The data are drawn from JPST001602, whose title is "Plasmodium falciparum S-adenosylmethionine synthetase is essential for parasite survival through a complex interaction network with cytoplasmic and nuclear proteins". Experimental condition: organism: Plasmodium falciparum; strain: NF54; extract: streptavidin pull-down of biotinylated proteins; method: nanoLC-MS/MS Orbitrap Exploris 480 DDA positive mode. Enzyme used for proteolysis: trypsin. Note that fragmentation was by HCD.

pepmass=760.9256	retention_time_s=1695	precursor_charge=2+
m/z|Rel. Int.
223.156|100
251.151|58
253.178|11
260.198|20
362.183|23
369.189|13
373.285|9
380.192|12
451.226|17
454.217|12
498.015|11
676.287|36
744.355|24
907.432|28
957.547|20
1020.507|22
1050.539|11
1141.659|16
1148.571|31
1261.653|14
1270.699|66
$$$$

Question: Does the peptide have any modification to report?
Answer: No, nothing to report.

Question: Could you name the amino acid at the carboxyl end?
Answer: K, that is, lysine.

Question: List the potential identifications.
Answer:
- HIEAINNDIQIIK - very high, 99%

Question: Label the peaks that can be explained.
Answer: a2 at 223.156 | y11 at 1270.699 | b2 at 251.151 | b10 at 1148.571 | b8 at 907.432 | b3-H2O at 362.183 | b9 at 1020.507 | y2 at 260.198 | y8 at 957.547 | b4 at 451.226 | y10 at 1141.659 | b11 at 1261.653 | b8++ at 454.217 | b3 at 380.192 | y3 at 373.285

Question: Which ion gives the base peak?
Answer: The peak at m/z 223.156 is the ion a2, which here means the first 2 residues (HI), charge 1+, minus CO.

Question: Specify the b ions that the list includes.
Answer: b2, b3, b4, b8, b9, b10 and b11.

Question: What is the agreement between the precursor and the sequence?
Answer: Theory gives m/z 760.9252; the error is then +0.5 ppm.